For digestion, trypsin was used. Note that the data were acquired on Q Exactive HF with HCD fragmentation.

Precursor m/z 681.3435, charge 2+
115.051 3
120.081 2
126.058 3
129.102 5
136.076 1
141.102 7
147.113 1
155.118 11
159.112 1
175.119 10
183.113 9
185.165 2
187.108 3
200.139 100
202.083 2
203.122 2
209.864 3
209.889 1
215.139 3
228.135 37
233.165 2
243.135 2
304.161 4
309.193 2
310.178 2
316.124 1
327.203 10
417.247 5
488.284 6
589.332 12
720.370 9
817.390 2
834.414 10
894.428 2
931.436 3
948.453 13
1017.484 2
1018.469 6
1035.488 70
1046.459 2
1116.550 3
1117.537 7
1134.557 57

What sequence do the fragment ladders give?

Precursor m/z 681.3435 at 2+ works out to 1360.672 Da neutral mass.

y ladder, starting at 19.018 for water plus a proton, read from the C-terminus:
y1 175.119: +156.101 = R
y2 304.161: +129.042 = E
y3 417.247: +113.086 = L/I
y4 488.284: +71.037 = A
y5 589.332: +101.048 = T
y6 720.370: +131.038 = M
y7 834.414: +114.044 = N
y8 948.453: +114.039 = N
y9 1035.488: +87.035 = S
y10 1134.557: +99.069 = V
Last y -> MH+ (whole peptide): 227.12 = a gap that fits A + R, or L/I + N, or Q + V (order open)

The b ladder begins at 1.007 (a proton) and is read from the N-terminus:
b2 228.135: +227.128 = a gap that fits A + R, or L/I + N, or Q + V (order open)
b3 327.203: +99.068 = V

Reading, N- to C-terminus: <gap 227.128>VSNNMTALER (unresolved stretches are given as masses). Each L may be isoleucine.

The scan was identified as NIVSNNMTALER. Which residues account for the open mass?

227.128 Da is NI, whose residues add up to 227.127.
The whole peptide comes to 1360.677 Da, against 1360.672 measured.

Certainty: near certain
Peak assignments:
175.12,y1
304.16,y2
417.25,y3
488.28,y4
589.33,y5
720.37,y6
834.41,y7
948.45,y8
1035.49,y9
1134.56,y10
228.14,b2
327.20,b3
817.39,y7-NH3
931.44,y8-NH3
1017.48,y9-H2O
1018.47,y9-NH3
1116.55,y10-H2O
1117.54,y10-NH3
309.19,b3-H2O
310.18,b3-NH3
200.14,a2
159.11,internal-VS-CO
187.11,internal-VS
202.08,internal-SN
215.14,internal-LE-CO
243.14,internal-LE
316.12,internal-SNN